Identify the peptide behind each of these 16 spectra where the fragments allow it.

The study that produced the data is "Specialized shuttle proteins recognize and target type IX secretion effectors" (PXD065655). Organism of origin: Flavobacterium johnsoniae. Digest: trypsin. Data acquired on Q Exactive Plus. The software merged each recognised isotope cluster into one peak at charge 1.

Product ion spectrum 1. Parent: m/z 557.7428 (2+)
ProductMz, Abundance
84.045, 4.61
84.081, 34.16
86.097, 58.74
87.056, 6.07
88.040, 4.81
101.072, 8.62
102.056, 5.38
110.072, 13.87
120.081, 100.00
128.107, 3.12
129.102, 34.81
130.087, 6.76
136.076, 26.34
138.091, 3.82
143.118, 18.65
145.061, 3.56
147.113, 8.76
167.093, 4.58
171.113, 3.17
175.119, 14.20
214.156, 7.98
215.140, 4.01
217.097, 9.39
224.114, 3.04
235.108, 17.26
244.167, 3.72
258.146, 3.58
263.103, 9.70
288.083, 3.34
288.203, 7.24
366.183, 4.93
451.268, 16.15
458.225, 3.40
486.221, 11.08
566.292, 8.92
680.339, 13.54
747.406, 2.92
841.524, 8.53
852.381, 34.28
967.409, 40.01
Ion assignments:
y1 175.119
y2 288.203
y3 451.268
y4 566.292
y5 680.339
y6 852.381
y7 967.409
b2 263.103
a2 235.108
internal DD[+57.0215] 288.083
imm L/I 86.097
imm N 87.056
imm D 88.040
imm F 120.081
imm Y 136.076
Match: FDD[+57.0215]NDYLR
ID confidence: good
Not ruled out: none
Modified residues: carbamidomethylation on D3 | Molecular formula: C48H67N13O18 | Calculated monoisotopic mass: 1113.4727 Da | Error: -1.5 ppm

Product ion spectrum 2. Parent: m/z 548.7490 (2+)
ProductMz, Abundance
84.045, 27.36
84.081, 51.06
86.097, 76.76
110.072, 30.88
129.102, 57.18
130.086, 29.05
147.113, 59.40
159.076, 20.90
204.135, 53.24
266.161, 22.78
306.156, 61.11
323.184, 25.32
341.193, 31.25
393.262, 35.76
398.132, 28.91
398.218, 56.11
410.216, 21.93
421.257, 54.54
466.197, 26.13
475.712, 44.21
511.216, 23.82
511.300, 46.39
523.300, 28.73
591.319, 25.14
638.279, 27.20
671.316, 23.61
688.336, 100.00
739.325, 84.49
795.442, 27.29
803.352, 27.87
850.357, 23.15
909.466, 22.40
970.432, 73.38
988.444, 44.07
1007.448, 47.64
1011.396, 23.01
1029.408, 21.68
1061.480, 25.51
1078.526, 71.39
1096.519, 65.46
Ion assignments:
y1 147.113
y2 204.135
y5 638.279
y6 739.325
y1-H2O 129.102
y1-NH3 130.086
y7-NH3 850.357
y8-H2O 2+ 475.712
y9-H2O 1007.448
imm Q-NH3 84.045
imm K-NH3 84.081
Match: AGTQTDFD[+57.0215]GK
ID confidence: speculative
Not ruled out: AGTQTD[+57.0215]FDGK (speculative)
The doubt is over which residue is modified.

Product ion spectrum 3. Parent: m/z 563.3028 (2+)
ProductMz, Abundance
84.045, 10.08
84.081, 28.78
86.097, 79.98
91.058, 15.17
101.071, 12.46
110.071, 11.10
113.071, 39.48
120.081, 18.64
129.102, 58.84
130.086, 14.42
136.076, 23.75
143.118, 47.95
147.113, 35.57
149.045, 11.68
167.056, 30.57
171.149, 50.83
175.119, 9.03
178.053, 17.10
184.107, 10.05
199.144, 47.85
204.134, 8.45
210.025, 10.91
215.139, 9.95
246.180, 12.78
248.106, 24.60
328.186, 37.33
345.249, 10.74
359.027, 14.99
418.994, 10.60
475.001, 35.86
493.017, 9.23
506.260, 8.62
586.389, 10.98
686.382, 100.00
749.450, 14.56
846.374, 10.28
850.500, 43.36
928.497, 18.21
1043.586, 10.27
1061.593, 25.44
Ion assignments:
y1 147.113
y2 246.180
y3 345.249
y5 586.389
y6 749.450
y7 850.500
y1-H2O 129.102
y1-NH3 130.086
a2 248.106
internal TYQI 506.260
imm Q-NH3 84.045
imm K-NH3 84.081
imm L/I 86.097
imm Q 101.071
imm Y 136.076
Match: [+57.0215]-M[+15.9949]ATYQIVVK
ID confidence: fair
Not ruled out: none

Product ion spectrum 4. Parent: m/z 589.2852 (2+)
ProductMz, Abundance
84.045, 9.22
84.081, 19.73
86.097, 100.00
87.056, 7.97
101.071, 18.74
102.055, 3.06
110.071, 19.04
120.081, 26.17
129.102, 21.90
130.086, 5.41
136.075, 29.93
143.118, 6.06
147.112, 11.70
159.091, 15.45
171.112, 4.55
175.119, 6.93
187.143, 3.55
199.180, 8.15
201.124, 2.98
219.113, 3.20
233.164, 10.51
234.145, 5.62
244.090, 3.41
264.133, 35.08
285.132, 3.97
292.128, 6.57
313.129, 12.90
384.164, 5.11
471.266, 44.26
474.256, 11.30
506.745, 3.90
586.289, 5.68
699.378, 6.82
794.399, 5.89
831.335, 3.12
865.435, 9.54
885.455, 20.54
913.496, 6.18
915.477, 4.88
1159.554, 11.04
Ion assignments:
y1 147.112
y2 234.145
y8 794.399
y9 865.435
b2 313.129
b3 384.164
b8 831.335
y1-H2O 129.102
y1-NH3 130.086
a2 285.132
internal AGD 244.090
imm K-NH3 84.081
imm L/I 86.097
imm H 110.071
imm F 120.081
Match: [+27.9949]-FHAGFAGDLSK
ID confidence: fair
Not ruled out: none

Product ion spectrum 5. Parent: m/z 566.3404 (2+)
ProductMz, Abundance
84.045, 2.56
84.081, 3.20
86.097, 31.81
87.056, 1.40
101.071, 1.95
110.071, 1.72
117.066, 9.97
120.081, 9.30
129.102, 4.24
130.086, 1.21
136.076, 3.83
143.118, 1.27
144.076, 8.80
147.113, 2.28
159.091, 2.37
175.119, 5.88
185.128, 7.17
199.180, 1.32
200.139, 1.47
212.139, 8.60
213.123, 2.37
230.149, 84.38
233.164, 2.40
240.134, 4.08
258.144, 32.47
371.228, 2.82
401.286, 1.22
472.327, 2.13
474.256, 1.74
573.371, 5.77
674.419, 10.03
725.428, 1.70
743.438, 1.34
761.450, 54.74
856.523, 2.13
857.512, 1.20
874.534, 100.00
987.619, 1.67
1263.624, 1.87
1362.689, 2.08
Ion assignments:
y1 175.119
y3 401.286
y4 472.327
y5 573.371
y6 674.419
y7 761.450
y8 874.534
y9 987.619
b2 258.144
b3 371.228
y7-H2O 743.438
y8-H2O 856.523
y8-NH3 857.512
b2-H2O 240.134
a1 117.066
a2 230.149
internal AL 185.128
imm L/I 86.097
Match: [+57.0215]-SIISTTALIR
ID confidence: fair
Not ruled out: none

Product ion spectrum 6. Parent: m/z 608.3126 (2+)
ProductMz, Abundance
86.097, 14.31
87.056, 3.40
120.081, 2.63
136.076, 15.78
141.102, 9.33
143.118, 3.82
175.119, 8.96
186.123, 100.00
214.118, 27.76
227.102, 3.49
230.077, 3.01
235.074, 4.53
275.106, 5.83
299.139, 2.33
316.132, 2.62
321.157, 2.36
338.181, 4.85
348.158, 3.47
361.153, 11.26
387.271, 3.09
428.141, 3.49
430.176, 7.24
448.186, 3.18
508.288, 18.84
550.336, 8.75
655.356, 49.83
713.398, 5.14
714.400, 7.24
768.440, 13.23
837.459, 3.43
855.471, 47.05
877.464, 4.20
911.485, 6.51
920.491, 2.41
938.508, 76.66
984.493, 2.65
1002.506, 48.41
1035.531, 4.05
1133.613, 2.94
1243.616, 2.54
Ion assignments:
y1 175.119
y2 338.181
y4 508.288
y5 655.356
y6 768.440
y7 855.471
y8 1002.506
b2 214.118
b3 361.153
b4 448.186
y2-NH3 321.157
y7-H2O 837.459
y8-CH4SO 938.508
y8-H2O 984.493
b4-H2O 430.176
a1 87.056
a2 186.123
internal M[+15.9949]S 235.074
internal M[+15.9949]SI 348.158
imm L/I 86.097
imm F 120.081
imm Y 136.076
Match: [+57.0215]-GVM[+15.9949]SIFGLYR
ID confidence: tentative
Not ruled out: none

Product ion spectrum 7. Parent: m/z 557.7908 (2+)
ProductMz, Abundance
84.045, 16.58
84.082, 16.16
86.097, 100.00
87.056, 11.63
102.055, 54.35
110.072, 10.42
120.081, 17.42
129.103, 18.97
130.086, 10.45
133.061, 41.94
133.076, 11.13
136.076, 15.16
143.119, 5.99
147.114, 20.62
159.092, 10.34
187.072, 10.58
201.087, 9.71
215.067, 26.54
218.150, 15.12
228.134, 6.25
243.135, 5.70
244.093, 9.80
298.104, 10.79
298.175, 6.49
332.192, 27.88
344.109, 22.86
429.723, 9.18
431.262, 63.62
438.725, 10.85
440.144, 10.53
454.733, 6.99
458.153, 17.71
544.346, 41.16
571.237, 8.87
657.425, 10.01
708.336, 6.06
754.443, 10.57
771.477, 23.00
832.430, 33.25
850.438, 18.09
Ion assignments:
y1 147.114
y2 218.150
y3 332.192
y4 431.262
y5 544.346
y6 657.425
y7 771.477
b2 215.067
b3 344.109
b4 458.153
b5 571.237
y1-H2O 129.103
y1-NH3 130.086
y7-NH3 754.443
b4-H2O 440.144
a2 187.072
internal AE 201.087
internal NL 228.134
internal EN 244.093
imm E-H2O 84.045
imm K-NH3 84.082
imm L/I 86.097
imm N 87.056
imm E 102.055
Match: [+27.9949]-DAENLIVNAK
ID confidence: good
Not ruled out: none
Modified residues: formylation on the N-terminus | Molecular formula: C47H79N13O18 | Calculated monoisotopic mass: 1113.5666 Da | Error: +0.4 ppm

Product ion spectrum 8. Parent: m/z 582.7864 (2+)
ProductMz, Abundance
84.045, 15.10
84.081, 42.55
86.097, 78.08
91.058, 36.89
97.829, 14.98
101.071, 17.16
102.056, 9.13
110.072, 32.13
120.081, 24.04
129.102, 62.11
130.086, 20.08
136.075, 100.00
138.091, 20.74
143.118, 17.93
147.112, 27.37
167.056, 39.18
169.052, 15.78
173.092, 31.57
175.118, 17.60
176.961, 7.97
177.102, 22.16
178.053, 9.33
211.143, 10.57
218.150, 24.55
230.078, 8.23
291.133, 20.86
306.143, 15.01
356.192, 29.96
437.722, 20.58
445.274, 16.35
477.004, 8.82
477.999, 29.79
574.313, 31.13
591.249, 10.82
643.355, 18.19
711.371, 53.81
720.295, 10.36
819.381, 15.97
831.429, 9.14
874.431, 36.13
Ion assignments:
y1 147.112
y2 218.150
y4 445.274
y5 574.313
y6 711.371
y6 2+ 356.192
y7 874.431
y7 2+ 437.722
b2 291.133
b4 591.249
b5 720.295
b6 819.381
y1-H2O 129.102
y1-NH3 130.086
imm E-H2O 84.045
imm K-NH3 84.081
imm Q 101.071
imm E 102.056
imm H 110.072
imm Y 136.075
Match: [+27.9949]-YVYHEVQAK
ID confidence: good
Not ruled out: none
Modified residues: formylation on the N-terminus | Molecular formula: C54H77N13O16 | Calculated monoisotopic mass: 1163.5611 Da | Error: -2.5 ppm

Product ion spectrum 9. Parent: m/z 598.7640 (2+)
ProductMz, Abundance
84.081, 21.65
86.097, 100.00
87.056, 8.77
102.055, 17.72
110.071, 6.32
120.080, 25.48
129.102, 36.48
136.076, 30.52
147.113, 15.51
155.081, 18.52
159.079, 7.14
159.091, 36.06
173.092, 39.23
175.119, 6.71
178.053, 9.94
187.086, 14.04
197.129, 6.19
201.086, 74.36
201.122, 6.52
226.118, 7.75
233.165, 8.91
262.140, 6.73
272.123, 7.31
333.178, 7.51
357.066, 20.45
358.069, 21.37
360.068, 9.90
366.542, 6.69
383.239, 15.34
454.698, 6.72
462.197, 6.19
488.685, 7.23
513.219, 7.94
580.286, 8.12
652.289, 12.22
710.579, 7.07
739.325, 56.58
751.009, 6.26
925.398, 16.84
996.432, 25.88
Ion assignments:
y1 147.113
y2 262.140
y3 333.178
y5 652.289
y6 739.325
y7 925.398
y8 996.432
b2 201.086
b3 272.123
y1-H2O 129.102
y7-NH3 2+ 454.698
a2 173.092
imm K-NH3 84.081
imm E 102.055
imm F 120.080
imm W 159.091
Match: AEAWSFD[+57.0215]ADK
ID confidence: fair
Not ruled out: none

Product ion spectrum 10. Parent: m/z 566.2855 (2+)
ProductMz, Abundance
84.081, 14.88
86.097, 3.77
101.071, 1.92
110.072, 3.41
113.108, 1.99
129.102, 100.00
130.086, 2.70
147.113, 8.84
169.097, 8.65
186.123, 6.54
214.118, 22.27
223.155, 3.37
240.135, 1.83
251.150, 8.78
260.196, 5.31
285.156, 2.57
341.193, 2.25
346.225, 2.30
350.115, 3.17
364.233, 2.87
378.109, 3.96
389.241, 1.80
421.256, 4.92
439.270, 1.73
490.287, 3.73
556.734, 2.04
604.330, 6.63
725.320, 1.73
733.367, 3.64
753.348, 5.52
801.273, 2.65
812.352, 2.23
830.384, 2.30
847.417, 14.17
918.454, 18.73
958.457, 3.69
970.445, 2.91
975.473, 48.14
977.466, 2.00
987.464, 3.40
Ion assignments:
y1 147.113
y2 260.196
y3 389.241
y4 490.287
y5 604.330
y6 733.367
y7 847.417
y8 918.454
y9 975.473
b2 214.118
b3 285.156
y1-NH3 130.086
y7-NH3 830.384
b7-H2O 725.320
a1 129.102
a2 186.123
imm K-NH3 84.081
imm L/I 86.097
Match: [+57.0215]-VGANENTEIK
ID confidence: fair
Not ruled out: none

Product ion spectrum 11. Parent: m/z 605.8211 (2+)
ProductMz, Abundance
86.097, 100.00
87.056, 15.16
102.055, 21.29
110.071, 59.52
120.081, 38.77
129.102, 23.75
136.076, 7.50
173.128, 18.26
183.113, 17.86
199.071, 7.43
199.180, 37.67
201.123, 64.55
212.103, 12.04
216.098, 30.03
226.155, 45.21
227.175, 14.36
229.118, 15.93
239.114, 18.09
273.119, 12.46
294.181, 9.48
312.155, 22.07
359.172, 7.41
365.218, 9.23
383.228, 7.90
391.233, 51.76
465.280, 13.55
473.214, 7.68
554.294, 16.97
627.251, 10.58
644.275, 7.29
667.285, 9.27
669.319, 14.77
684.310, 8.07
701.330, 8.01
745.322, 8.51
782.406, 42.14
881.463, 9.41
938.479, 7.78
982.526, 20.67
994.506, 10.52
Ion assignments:
y2 294.181
y3 391.233
y4 554.294
y5 669.319
y6 782.406
y7 881.463
y8 982.526
b2 229.118
b3-H2O 312.155
a1 102.055
a2 201.123
internal PK 226.155
imm L/I 86.097
imm F 120.081
imm Y 136.076
Match: EVTVIDYPKF
ID confidence: firm
Not ruled out: none
Modified residues: none | Molecular formula: C58H87N11O17 | Calculated monoisotopic mass: 1209.6281 Da | Error: -0.4 ppm

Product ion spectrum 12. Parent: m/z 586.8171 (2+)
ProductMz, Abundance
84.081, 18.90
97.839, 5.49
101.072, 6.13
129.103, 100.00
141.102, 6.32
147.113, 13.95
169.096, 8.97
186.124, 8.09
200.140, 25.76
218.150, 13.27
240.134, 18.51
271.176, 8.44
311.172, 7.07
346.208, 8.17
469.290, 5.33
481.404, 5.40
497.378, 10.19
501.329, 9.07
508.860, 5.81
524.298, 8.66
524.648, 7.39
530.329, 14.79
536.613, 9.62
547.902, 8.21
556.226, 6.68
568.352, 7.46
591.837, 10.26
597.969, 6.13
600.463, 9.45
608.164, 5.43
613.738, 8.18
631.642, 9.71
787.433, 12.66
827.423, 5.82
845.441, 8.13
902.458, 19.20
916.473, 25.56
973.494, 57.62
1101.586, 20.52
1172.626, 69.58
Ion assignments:
y1 147.113
y2 218.150
y3 346.208
y5 530.329
y7 787.433
y8 902.458
y9 973.494
y10 1101.586
b2 200.140
b3 271.176
b8 827.423
y1-H2O 129.103
p 1172.626
imm K-NH3 84.081
imm Q 101.072
Match: AKADAE[+57.0215]ALQAK
ID confidence: fair
Not ruled out: none

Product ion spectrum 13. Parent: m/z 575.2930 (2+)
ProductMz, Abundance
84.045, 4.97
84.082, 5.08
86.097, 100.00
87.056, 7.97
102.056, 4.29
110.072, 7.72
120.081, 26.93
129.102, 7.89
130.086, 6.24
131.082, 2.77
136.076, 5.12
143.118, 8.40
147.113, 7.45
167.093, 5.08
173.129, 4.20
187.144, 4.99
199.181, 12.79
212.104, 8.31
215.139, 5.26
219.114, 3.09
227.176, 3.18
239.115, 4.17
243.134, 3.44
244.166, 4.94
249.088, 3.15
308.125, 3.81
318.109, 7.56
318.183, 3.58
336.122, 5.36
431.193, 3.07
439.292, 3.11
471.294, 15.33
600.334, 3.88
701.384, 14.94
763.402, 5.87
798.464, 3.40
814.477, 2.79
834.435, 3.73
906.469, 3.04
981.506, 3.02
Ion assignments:
y1 147.113
y4 471.294
y5 600.334
y6 701.384
y7 814.477
b2 249.088
b3 336.122
y1-H2O 129.102
y1-NH3 130.086
b3-H2O 318.109
b4-H2O 431.193
a3 308.125
internal LT-CO 187.144
internal PN 212.104
internal LT 215.139
imm E-H2O 84.045
imm K-NH3 84.082
imm L/I 86.097
imm N 87.056
imm E 102.056
imm Y 136.076
Match: [+27.9949]-YGSLTEPNIK
ID confidence: good
Not ruled out: none
Modified residues: formylation on the N-terminus | Molecular formula: C51H80N12O18 | Calculated monoisotopic mass: 1148.5714 Da | Error: +0.1 ppm

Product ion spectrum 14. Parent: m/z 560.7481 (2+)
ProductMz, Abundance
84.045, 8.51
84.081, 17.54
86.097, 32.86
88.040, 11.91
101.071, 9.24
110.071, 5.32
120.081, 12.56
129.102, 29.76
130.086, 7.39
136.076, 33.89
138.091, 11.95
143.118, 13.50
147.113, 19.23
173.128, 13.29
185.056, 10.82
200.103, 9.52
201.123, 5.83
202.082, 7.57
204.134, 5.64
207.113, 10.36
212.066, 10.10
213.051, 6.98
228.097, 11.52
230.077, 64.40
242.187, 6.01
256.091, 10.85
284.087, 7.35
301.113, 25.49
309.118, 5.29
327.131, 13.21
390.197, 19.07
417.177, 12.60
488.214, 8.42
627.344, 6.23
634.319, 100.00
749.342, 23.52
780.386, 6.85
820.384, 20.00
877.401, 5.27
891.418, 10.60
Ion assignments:
y1 147.113
y3 390.197
y5 634.319
y6 749.342
y7 820.384
y8 891.418
b2 230.077
b3 301.113
y1-H2O 129.102
y1-NH3 130.086
y2-NH3 201.123
b2-H2O 212.066
b2-NH3 213.051
b3-NH3 284.087
a1 88.040
a2 202.082
internal PFD[+57.0215] 417.177
internal PFD[+57.0215]A 488.214
imm K-NH3 84.081
imm F 120.081
Match: DNAADPFD[+57.0215]AK
ID confidence: fair
Not ruled out: none

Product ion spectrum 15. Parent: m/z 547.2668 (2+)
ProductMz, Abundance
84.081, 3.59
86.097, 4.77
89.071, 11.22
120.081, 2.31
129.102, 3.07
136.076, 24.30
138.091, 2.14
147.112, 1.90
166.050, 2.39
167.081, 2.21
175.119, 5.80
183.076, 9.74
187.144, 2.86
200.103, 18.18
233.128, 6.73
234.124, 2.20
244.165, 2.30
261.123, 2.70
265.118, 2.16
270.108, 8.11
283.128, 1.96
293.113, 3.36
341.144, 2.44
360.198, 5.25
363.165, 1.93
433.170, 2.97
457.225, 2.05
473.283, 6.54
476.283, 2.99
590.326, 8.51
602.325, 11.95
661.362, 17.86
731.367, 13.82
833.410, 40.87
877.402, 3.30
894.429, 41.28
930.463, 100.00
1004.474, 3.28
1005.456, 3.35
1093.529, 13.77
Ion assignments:
y1 175.119
y4 476.283
y5 590.326
y6 661.362
y7 833.410
y8 930.463
b2 261.123
b3 433.170
y8-NH3 2+ 457.225
a2 233.128
p 1093.529
internal PD[+57.0215] 270.108
internal PD[+57.0215]A 341.144
imm L/I 86.097
imm Y 136.076
Match: YPD[+57.0215]ANSTLR
ID confidence: good
Not ruled out: none
Modified residues: carbamidomethylation on D3 | Molecular formula: C46H72N14O17 | Calculated monoisotopic mass: 1092.5200 Da | Error: -0.9 ppm
Probably mixed in: AQYEEIANR, charge 2, m/z 547.27; its peaks: b2 200.103, y3 360.198, b3 363.165, y4 473.283, y5 602.325, y6 731.367, y7 894.429

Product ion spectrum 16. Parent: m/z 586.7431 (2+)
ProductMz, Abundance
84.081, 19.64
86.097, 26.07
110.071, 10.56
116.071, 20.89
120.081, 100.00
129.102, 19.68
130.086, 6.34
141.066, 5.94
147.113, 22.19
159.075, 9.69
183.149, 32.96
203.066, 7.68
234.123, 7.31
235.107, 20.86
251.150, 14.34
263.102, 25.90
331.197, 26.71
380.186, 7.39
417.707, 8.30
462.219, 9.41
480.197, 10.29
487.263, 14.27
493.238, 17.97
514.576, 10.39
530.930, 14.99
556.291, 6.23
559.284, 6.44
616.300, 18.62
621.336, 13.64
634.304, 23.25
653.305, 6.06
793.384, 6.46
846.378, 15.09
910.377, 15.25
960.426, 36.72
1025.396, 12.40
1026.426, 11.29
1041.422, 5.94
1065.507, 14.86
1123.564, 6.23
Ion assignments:
y1 147.113
y3 462.219
y5 634.304
y7 910.377
b2 263.102
y1-H2O 129.102
y1-NH3 130.086
y7-CH4SO 846.378
a2 235.107
imm K-NH3 84.081
imm F 120.081
Match: FDEM[+15.9949]TAEE[+57.0215]K
ID confidence: tentative
Not ruled out: FDEM[+15.9949]TAE[+57.0215]EK (speculative)
The doubt is over which residue is modified.